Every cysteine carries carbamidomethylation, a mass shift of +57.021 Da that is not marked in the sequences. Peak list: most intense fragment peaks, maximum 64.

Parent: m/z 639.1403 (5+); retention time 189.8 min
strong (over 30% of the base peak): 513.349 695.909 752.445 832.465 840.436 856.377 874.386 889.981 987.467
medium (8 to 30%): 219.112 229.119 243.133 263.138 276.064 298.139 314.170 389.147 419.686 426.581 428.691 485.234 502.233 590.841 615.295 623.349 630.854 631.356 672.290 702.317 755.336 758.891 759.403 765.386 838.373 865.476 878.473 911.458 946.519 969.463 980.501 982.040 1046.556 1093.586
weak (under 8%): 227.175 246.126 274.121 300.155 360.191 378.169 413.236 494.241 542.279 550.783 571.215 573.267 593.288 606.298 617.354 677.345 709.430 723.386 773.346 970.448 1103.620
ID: [+42.0106]-KDGNASGTTLLEALDCILPPTRPTDKPLR
Reliability: 99%
Alternatives: none in contention
Modified residues: acetylation on the N-terminus
Monoisotopic mass: 3190.6656 Da
Mass error: -0.2 ppm
Backbone bonds with an ion: 14 of 28
Observed mass: 3190.665 Da
Labelled peaks: 227.175 is internal LL; 229.119 is internal LD; 243.133 is internal LE; 246.126 is internal CI-CO; 274.121 is internal CI; 276.064 is internal DC; 300.155 is internal ALD; 314.170 is internal LEA; 378.169 is b8-H2O²⁺; 389.147 is internal LDC; 426.581 is y11³⁺; 428.691 is b9-H2O²⁺; 485.234 is b10-H2O²⁺; 494.241 is b10²⁺; 502.233 is internal LDCI; 513.349 is y4; 550.783 is b11²⁺; 590.841 is y10²⁺; 606.298 is b12-H2O²⁺; 615.295 is b12²⁺; 630.854 is y11-NH3²⁺; 631.356 is y16³⁺; 672.290 is b7; 695.909 is y12²⁺; 752.445 is y13²⁺; 755.336 is b8-H2O; 773.346 is b8; 832.465 is y14²⁺; 856.377 is b9-H2O; 874.386 is b9; 889.981 is y15²⁺; 946.519 is y16²⁺; 969.463 is b10-H2O; 970.448 is b10-NH3; 982.040 is y17²⁺; 987.467 is b10; 1046.556 is y18²⁺

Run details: Sample organism: Homo sapiens. Sample details: material: cultured cells; medium: RPMI 1640 with 10% fetal calf serum. The peptides result from digestion with trypsin. These are HCD spectra.